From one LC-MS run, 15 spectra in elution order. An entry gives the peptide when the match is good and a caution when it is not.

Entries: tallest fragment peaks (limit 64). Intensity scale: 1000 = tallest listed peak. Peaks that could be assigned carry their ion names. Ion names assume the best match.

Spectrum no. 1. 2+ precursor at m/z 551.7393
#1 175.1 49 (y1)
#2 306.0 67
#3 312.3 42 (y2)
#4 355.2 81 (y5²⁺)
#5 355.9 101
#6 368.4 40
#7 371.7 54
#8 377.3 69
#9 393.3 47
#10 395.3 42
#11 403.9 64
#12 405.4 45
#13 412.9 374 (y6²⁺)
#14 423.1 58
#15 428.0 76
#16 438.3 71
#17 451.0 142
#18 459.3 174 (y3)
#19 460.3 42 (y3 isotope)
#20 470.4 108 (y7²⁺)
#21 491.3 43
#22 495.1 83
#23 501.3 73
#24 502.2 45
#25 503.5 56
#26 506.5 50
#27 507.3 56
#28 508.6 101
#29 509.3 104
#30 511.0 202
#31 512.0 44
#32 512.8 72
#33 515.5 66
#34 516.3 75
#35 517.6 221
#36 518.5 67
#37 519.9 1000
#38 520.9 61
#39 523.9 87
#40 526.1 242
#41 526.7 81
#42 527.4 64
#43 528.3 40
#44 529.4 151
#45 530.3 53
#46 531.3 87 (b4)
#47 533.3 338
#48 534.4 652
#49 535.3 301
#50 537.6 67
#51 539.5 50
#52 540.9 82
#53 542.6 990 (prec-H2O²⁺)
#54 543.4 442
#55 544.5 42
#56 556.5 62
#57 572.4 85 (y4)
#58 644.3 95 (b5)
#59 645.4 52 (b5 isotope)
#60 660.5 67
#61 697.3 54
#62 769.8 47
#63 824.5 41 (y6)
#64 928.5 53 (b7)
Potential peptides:
#1 YDDHIM[Oxidation]HR: good, 95%
Formula: C46H67N15O15S
Theoretical neutral mass: 1101.4662 Da
Mass error: -1.9 ppm
Precursor neutral mass: 1101.464 Da

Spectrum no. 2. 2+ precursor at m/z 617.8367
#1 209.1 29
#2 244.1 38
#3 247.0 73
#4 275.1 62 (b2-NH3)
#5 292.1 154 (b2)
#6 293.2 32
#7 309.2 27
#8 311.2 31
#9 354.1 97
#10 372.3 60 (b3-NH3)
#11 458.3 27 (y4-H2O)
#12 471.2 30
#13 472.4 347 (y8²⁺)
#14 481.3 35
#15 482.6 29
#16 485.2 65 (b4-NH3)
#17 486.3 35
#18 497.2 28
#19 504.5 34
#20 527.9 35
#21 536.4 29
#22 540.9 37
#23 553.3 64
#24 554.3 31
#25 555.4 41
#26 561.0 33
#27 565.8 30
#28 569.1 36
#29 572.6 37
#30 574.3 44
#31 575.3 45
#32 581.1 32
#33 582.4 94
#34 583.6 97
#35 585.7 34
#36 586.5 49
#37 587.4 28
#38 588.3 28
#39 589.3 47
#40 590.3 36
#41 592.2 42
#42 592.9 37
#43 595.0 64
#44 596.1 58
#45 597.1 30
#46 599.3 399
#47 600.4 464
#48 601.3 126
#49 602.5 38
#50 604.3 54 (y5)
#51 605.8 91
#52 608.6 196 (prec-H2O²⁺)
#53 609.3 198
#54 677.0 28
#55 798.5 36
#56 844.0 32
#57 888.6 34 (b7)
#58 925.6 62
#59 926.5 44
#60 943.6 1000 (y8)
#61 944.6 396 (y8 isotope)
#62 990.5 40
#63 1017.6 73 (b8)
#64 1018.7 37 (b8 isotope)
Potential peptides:
#1 YKPLEKEEAK: fair, 80%
Precursor neutral mass: 1233.659 Da

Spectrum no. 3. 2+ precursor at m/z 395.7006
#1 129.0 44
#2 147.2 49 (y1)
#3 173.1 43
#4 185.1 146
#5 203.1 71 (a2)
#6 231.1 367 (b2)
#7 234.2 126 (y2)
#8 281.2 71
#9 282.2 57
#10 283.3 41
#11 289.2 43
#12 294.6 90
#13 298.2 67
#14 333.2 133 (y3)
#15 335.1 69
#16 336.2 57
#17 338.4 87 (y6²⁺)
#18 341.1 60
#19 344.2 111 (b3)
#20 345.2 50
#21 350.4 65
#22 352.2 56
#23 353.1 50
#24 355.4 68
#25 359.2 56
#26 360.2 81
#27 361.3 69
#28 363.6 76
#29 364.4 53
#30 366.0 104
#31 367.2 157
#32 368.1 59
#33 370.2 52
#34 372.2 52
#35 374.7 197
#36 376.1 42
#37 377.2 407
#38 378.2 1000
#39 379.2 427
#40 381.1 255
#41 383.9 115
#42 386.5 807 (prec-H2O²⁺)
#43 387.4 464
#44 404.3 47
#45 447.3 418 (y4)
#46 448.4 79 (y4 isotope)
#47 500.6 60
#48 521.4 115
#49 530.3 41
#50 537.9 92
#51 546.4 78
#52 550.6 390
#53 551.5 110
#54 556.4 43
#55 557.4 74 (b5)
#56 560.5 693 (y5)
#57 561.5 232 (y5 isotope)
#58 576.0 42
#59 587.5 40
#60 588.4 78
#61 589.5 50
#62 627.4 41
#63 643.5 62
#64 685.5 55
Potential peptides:
#1 DDINVSK: good, 90%
Formula: C32H55N9O14
Theoretical neutral mass: 789.3868 Da
Mass error: -0.3 ppm
Taxon: Clostridioides difficile
Precursor neutral mass: 789.387 Da

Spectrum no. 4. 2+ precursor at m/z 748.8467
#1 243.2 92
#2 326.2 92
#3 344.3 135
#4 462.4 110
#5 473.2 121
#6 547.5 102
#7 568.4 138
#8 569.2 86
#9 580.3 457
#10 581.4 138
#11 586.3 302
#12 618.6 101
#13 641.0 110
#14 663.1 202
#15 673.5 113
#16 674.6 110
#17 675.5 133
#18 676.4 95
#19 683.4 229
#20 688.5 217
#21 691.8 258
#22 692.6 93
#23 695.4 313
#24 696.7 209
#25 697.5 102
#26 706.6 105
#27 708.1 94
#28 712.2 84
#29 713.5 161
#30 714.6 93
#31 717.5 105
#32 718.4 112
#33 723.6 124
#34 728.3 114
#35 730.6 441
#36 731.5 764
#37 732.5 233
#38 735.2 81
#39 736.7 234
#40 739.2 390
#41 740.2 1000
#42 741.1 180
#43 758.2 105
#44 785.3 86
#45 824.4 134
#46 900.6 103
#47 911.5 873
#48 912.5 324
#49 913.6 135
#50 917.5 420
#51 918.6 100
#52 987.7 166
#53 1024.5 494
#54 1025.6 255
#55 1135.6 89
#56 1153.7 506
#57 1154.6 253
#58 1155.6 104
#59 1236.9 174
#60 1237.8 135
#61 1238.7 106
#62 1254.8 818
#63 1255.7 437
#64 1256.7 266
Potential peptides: none found
Precursor neutral mass: 1495.679 Da

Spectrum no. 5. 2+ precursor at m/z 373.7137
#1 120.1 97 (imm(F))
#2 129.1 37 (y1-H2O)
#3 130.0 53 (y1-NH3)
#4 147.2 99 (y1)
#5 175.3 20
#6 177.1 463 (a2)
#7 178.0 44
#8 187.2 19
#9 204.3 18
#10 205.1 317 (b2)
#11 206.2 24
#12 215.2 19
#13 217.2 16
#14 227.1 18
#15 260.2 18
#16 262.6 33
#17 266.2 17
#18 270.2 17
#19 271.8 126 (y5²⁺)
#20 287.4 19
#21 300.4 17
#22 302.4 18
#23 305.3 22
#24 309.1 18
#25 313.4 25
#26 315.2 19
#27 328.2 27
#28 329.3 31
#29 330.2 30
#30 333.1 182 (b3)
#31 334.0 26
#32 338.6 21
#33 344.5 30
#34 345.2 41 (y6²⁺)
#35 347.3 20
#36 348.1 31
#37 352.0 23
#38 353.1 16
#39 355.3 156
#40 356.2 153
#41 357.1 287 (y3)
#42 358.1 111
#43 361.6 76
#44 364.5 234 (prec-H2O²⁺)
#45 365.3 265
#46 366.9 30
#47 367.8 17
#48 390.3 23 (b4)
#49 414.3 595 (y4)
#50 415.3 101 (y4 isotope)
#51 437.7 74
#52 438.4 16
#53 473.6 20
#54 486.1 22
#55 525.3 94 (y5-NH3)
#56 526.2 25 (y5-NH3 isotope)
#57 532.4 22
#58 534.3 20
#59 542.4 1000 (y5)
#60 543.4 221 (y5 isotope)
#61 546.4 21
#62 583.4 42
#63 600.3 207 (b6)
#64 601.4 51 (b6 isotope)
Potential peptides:
#1 GFQGPIK: good, 95%
Formula: C35H55N9O9
Theoretical neutral mass: 745.4123 Da
Mass error: +0.8 ppm
Taxon: Clostridioides difficile
Precursor neutral mass: 745.413 Da

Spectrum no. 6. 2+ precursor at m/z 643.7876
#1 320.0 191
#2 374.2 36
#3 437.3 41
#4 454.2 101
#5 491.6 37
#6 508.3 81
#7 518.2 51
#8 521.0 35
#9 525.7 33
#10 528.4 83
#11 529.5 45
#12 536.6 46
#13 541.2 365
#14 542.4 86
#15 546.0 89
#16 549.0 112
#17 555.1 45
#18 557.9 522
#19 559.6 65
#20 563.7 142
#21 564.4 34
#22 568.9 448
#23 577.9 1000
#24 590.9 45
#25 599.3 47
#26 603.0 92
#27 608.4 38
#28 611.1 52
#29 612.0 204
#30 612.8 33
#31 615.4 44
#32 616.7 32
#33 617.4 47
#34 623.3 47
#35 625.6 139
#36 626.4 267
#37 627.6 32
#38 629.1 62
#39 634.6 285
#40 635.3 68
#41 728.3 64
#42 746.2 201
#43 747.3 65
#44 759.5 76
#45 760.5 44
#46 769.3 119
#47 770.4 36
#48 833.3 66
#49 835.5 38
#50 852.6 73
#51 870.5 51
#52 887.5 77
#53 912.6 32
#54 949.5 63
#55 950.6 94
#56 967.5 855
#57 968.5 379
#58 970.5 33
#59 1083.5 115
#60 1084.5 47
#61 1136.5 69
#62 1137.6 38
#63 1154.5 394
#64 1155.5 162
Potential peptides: not identified
Precursor neutral mass: 1285.561 Da

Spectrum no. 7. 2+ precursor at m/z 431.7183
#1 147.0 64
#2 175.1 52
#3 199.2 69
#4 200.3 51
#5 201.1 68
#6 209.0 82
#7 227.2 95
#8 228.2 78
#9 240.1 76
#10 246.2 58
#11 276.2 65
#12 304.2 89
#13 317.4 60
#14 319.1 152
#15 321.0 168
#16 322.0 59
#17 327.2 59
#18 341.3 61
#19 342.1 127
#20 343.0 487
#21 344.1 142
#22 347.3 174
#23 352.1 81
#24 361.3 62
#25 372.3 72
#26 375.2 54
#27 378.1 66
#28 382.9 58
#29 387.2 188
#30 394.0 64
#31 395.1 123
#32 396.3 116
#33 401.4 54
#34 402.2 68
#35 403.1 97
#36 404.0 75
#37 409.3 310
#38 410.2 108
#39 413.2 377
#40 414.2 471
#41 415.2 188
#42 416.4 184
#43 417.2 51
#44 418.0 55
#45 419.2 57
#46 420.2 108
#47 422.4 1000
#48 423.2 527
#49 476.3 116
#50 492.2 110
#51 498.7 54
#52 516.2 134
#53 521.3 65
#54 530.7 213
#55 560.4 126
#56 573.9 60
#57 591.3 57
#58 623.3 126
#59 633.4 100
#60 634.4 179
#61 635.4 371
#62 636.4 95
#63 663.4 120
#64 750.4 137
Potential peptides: unidentified
Precursor neutral mass: 861.422 Da

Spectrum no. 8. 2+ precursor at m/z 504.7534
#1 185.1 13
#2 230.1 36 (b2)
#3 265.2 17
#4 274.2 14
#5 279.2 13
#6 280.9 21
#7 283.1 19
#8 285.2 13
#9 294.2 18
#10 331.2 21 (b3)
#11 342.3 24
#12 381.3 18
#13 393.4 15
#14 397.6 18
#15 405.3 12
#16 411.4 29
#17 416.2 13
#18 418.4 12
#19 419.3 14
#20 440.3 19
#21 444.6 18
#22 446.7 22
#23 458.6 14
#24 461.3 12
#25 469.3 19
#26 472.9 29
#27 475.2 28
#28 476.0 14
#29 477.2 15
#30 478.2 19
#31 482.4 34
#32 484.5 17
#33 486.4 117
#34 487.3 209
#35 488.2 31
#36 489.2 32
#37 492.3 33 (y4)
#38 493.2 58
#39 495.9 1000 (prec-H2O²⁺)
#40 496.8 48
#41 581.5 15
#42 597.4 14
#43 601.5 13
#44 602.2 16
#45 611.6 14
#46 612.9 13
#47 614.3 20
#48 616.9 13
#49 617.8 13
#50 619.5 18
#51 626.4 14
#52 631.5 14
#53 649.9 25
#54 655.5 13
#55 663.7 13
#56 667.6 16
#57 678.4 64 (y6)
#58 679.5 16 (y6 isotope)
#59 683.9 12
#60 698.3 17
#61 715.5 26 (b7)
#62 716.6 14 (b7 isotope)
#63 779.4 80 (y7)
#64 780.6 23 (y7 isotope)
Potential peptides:
#1 DNTGEVVFK: tentative, 45%
Precursor neutral mass: 1007.492 Da

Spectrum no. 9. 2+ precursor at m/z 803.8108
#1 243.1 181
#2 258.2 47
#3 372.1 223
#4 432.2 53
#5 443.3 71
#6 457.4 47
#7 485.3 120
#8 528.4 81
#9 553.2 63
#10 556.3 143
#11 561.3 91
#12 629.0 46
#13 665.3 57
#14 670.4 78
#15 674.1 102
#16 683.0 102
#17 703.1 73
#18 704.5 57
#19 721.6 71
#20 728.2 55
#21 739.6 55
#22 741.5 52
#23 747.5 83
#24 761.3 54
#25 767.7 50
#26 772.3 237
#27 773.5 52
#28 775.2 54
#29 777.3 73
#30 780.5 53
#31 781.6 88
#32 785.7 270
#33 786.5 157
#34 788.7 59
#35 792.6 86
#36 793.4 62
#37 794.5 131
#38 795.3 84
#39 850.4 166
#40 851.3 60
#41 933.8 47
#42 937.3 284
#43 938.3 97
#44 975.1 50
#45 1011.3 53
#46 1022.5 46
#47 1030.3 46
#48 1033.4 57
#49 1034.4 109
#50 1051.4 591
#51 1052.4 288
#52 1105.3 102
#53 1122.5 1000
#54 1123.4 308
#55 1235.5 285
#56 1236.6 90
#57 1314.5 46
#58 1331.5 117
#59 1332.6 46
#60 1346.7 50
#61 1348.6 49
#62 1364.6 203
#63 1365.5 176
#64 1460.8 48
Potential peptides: not identified
Precursor neutral mass: 1605.607 Da

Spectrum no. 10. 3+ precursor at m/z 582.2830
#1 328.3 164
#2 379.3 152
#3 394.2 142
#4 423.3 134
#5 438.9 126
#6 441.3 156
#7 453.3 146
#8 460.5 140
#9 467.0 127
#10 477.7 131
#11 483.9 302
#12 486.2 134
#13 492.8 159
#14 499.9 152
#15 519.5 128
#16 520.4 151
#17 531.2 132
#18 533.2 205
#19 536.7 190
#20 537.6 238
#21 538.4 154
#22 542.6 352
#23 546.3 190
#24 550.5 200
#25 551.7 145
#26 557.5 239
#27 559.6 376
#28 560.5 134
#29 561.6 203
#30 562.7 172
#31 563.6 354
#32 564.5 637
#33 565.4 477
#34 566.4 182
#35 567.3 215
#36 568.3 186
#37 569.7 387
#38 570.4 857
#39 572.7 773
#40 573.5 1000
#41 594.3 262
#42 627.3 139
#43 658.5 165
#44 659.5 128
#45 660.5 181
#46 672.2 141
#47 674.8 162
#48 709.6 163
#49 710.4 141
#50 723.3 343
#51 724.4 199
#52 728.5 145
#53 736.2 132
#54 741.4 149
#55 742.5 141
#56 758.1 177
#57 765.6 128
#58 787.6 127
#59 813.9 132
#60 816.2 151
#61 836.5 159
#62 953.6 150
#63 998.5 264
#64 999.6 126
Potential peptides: no peptide assigned
Precursor neutral mass: 1743.827 Da

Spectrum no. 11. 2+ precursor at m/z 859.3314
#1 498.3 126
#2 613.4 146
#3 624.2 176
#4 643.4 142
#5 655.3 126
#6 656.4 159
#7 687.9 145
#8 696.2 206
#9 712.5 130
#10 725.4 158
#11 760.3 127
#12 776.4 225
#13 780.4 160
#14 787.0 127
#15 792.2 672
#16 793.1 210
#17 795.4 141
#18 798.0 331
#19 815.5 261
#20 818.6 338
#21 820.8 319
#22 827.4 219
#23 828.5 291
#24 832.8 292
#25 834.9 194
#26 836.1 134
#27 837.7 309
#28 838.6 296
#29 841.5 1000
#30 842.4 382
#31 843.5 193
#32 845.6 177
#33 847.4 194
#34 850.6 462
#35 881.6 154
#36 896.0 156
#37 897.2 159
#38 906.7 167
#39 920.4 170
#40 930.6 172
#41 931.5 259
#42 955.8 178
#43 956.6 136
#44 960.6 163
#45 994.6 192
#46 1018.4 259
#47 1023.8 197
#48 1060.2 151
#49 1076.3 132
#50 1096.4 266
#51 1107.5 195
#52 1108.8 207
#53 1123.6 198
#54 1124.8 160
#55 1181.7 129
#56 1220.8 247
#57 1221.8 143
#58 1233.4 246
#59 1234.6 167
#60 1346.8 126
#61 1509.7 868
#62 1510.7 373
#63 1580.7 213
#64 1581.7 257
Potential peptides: not identified
Precursor neutral mass: 1716.648 Da

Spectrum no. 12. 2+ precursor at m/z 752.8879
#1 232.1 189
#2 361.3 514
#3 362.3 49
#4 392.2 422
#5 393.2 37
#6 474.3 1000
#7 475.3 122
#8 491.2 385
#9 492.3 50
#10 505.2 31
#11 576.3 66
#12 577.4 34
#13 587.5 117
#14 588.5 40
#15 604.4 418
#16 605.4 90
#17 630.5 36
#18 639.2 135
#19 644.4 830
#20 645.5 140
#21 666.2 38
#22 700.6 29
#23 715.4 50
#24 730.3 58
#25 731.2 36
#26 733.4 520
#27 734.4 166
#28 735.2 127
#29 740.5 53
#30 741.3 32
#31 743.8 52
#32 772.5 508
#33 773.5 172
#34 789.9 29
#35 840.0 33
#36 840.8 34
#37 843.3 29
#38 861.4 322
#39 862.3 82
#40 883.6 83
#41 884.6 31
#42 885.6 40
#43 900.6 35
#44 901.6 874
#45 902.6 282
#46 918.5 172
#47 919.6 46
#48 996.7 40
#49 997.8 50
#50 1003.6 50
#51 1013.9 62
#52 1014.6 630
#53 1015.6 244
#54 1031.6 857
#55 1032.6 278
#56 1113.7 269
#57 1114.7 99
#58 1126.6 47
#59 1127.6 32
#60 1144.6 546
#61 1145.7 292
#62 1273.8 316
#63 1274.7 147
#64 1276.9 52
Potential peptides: unidentified
Precursor neutral mass: 1503.761 Da

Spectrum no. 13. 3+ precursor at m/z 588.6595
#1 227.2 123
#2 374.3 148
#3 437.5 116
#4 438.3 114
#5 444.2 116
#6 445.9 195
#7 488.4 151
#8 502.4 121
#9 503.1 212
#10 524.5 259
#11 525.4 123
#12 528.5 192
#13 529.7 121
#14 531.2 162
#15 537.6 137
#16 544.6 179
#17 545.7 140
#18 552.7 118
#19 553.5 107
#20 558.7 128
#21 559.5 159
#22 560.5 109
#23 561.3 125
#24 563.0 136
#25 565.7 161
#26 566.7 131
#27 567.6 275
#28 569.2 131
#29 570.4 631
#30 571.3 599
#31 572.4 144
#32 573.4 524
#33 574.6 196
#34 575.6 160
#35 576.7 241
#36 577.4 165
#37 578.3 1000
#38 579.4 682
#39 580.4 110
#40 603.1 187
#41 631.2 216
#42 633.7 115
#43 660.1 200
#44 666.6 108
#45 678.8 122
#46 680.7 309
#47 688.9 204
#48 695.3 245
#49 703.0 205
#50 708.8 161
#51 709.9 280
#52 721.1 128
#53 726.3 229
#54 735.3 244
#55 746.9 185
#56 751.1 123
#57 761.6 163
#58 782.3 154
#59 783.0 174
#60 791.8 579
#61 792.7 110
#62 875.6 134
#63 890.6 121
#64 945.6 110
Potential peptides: unknown
Precursor neutral mass: 1762.957 Da

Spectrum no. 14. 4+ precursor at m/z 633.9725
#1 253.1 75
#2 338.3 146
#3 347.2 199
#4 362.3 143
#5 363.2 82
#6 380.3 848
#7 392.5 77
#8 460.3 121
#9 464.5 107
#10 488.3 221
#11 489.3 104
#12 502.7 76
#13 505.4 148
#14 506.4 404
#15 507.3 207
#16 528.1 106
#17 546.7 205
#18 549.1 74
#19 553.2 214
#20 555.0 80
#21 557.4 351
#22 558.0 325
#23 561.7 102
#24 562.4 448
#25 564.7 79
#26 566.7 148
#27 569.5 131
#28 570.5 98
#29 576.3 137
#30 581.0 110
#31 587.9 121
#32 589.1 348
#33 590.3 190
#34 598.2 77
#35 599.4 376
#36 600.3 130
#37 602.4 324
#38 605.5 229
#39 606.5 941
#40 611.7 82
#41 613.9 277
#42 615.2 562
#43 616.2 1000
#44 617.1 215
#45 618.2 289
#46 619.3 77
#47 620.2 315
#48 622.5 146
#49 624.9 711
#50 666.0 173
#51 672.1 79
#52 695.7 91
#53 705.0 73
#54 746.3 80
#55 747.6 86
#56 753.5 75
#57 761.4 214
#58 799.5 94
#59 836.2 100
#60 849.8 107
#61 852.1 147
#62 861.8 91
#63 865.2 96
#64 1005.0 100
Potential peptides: no reliable match
Precursor neutral mass: 2531.861 Da

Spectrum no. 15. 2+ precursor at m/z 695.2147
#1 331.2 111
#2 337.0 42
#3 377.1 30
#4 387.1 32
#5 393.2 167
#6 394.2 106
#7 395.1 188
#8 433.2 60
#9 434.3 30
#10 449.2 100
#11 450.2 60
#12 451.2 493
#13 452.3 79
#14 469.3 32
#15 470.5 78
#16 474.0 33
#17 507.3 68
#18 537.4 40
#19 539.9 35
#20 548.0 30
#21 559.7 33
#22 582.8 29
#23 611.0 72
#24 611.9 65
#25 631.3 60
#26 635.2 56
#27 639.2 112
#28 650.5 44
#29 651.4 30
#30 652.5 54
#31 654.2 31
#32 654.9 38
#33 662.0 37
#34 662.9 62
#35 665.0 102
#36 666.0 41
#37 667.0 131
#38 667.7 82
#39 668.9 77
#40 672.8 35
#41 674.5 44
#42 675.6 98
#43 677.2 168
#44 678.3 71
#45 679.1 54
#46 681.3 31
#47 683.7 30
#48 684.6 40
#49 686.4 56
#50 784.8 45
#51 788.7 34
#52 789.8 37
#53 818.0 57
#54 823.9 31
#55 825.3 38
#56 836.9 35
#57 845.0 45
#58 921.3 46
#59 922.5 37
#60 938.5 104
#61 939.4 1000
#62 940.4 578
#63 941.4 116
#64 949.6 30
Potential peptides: unidentified
Precursor neutral mass: 1388.415 Da

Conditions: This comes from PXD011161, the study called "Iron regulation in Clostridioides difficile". organism=Clostridioides difficile 050-P50-2011. Recorded for this sample: material: cells (cytoplasmic proteome); genotype: wild type; treatment: high iron; dose: 15 µM iron; time: exponential growth phase; medium: Clostridium difficile minimal medium (CDMM). Proteins were digested with trypsin. Acquisition: CID on LTQ Orbitrap Elite. Fragment m/z values are accurate only to about 0.5.